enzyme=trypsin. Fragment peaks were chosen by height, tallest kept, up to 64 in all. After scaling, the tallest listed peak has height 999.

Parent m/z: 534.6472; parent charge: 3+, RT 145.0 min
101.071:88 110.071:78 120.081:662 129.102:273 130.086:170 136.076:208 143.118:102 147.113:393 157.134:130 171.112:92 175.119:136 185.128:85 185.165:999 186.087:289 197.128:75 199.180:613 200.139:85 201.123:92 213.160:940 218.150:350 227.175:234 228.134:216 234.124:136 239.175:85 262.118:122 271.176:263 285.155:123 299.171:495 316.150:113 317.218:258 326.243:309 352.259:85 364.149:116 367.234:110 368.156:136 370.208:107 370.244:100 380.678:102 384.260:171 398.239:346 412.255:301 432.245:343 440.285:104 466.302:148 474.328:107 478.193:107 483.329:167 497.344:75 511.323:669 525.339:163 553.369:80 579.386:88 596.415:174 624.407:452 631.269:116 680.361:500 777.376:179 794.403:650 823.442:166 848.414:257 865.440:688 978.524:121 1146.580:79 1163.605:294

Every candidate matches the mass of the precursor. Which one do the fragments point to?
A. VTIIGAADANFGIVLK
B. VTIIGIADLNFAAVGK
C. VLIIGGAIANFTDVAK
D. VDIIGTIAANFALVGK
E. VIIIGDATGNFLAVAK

Chosen: C (VLIIGGAIANFTDVAK). The counts of b and y ions that match are 2 for A, 2 for B, 13 for C, 1 for D and 6 for E.

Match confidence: very strong
Peak assignments:
  147.11 y1+
  218.15 y2+
  317.22 y3+
  432.25 y4+
  680.36 y6+
  794.40 y7+
  865.44 y8+
  978.52 y9+
  1163.61 y12+
  213.16 b2+
  326.24 b3+
  553.37 b6+
  624.41 b7+
  129.10 y1-H2O+
  130.09 y1-NH3+
  200.14 y2-H2O+
  201.12 y2-NH3+
  777.38 y7-NH3+
  848.41 y8-NH3+
  1146.58 y12-NH3+
  185.17 a2+
  596.42 a7+
  143.12 internal IG-CO
  157.13 internal AI-CO
  171.11 internal IG
  185.13 internal AI
  186.09 internal AN
  199.18 internal LI-CO
  227.18 internal LI
  228.13 internal IGG
  234.12 internal NF-CO
  262.12 internal NF
  299.17 internal IAN
  316.15 internal TDV
  364.15 internal FTD
  370.21 internal AIAN
  478.19 internal NFTD
  120.08 imm. F